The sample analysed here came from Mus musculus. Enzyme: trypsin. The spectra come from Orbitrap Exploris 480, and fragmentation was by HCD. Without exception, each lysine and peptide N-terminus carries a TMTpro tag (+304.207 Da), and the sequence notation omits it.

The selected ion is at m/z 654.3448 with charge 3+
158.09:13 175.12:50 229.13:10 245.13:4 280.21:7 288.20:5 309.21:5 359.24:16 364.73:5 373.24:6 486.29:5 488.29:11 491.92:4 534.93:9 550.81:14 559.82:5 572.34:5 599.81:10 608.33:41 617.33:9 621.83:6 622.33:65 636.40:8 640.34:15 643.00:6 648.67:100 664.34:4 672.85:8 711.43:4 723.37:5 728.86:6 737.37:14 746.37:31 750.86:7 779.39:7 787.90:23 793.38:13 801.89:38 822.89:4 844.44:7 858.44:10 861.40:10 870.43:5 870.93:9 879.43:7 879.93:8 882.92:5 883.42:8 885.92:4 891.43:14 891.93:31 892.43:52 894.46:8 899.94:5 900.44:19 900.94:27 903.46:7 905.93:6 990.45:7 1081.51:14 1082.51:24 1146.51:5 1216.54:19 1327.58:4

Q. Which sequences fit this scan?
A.
1. RRQPEEDEEELAR (0.99)

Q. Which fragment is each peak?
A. y1 at 175.12, y3 at 359.24, y4 at 488.29, y5 at 617.33, y6 at 746.37, y7 at 861.40, y8 at 990.45, y10 at 1216.54, y12(2+) at 750.86, b2(2+) at 309.21, b3(2+) at 373.24, b5(2+) at 486.29, b6(2+) at 550.81, b7(2+) at 608.33, b8(2+) at 672.85, b9(2+) at 737.37, b10(2+) at 801.89, b11(2+) at 858.44, y1-NH3 at 158.09, y2-NH3 at 229.13, y11-NH3 at 1327.58, b3-NH3(2+) at 364.73, b7-NH3(2+) at 599.81, b8-NH3(2+) at 664.34, b9-NH3(2+) at 728.86, b10-NH3(2+) at 793.38, precursor-NH3(3+) at 648.67

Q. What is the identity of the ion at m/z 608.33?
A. The m/z 608.33 peak is b7(2+), meaning the first 7 residues (RRQPEED), charge 2+.

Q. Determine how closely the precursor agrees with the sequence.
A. Theory gives m/z 654.3384; the error is then +9.7 ppm.

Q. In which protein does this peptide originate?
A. AP-3 complex subunit delta-1 (Ap3d1, O54774), residues 655 to 667.

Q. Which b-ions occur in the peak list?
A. b2, b3, b5, b6, b7, b8, b9, b10 and b11.